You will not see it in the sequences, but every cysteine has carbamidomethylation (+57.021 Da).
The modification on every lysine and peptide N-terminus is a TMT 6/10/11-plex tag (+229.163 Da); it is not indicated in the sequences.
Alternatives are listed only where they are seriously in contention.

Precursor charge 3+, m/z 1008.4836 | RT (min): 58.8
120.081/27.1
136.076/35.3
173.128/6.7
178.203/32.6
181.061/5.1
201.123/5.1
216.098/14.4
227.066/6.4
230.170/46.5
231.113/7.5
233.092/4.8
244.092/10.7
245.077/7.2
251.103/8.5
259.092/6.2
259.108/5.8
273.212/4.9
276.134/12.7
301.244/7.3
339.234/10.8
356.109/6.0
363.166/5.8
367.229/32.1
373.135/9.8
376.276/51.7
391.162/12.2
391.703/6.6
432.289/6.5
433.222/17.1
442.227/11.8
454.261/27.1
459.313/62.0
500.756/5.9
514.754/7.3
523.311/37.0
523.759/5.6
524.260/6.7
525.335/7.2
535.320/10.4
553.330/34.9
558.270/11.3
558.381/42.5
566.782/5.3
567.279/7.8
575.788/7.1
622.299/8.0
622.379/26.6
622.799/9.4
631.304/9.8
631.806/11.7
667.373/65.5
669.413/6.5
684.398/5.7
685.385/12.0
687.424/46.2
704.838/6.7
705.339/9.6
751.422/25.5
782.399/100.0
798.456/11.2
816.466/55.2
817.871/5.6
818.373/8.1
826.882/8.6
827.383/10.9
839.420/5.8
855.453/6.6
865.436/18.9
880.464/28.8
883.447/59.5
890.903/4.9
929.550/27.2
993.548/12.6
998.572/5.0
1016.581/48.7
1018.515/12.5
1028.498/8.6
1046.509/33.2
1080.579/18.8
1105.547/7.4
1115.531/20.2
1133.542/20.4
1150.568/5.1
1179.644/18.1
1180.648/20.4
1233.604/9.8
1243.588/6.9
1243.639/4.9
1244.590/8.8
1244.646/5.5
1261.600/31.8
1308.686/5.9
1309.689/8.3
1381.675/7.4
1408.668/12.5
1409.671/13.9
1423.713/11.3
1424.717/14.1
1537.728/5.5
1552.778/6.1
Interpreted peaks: 376.28 y1 +K | 523.31 y2 +M(+15.99) | 622.38 y3 +V | 751.42 y4 +E | 880.46 y5 +E | 993.55 y6 +L | 1080.58 y7 +S | 1243.64 y8 +Y | 367.23 b1 +H | 454.26 b2 +S | 553.33 b3 +V | 667.37 b4 +N | 782.40 b5 +N(+0.98) | 391.70 b5 2+ | 883.45 b6 +T | 442.23 b6 2+ | 1046.51 b7 +Y | 523.76 b7 2+ | 1133.54 b8 +S | 567.28 b8 2+ | 1261.60 b9 +Q | 631.30 b9 2+ | 1408.67 b10 +F | 704.84 b10 2+ | 890.90 b13 2+ +QDE | 459.31 y2-CH4SO | 558.38 y3-CH4SO | 687.42 y4-CH4SO | 816.47 y5-CH4SO | 929.55 y6-CH4SO | 1016.58 y7-CH4SO | 1179.64 y8-CH4SO | 1308.69 y9-CH4SO | 1423.71 y10-CH4SO | 535.32 b3-H2O | 865.44 b6-H2O | 433.22 b6-H2O 2+ | 1028.50 b7-H2O | 514.75 b7-H2O 2+ | 1115.53 b8-H2O | 558.27 b8-H2O 2+ | 1243.59 b9-H2O | 622.30 b9-H2O 2+ | 817.87 b12-NH3 2+ | 339.23 a1 | 525.34 a3 | 855.45 a6 | 1018.52 a7 | 1105.55 a8 | 1233.60 a9 | 173.13 int SL-CO | 201.12 int SL | 216.10 int SQ | 227.07 int DE-H2O | 233.09 int YS-H2O | 244.09 int QD | 245.08 int DE | 251.10 int YS | 259.09 int EE | 276.13 int QF | 363.17 int SQF | 373.14 int QDE | 391.16 int FQD | 120.08 immonium F | 136.08 immonium Y | 230.17 tag ion | 524.26 b7 2+ M+1 | 622.80 b9-H2O 2+ M+1 | 631.81 b9 2+ M+1 | 705.34 b10 2+ M+1 | 818.37 b12-NH3 2+ M+1 | 1180.65 y8-CH4SO M+1 | 1244.59 b9-H2O M+1 | 1244.65 y8 M+1 | 1309.69 y9-CH4SO M+1 | 1409.67 b10 M+1 | 1424.72 y10-CH4SO M+1
ID: HSVNN(+0.98)TYSQFQDEYSLEEVM(+15.99)K
Confidence: fairly confident
Other contenders: none close
Modifications: deamidation on N5 and oxidation on M20
Theoretical neutral mass: 3022.4272 Da
Explained intensity: 89%
Taxon: Mus musculus
Precursor neutral mass: 3022.429 Da

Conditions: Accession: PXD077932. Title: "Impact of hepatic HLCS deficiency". Species: Mus musculus. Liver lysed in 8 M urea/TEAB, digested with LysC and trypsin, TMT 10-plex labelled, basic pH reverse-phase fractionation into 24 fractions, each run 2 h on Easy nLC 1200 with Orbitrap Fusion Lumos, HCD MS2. Conditions of this sample: run type: fraction series; material: liver; genotype: Hlcs floxed; time: 24 h fasted; tmt mix: eGFP-injected control and iCre-injected Hlcs liver knockout; fraction: 19. Proteolysis: trypsin. Instrument used: Orbitrap Fusion Lumos. Fragmentation used: HCD.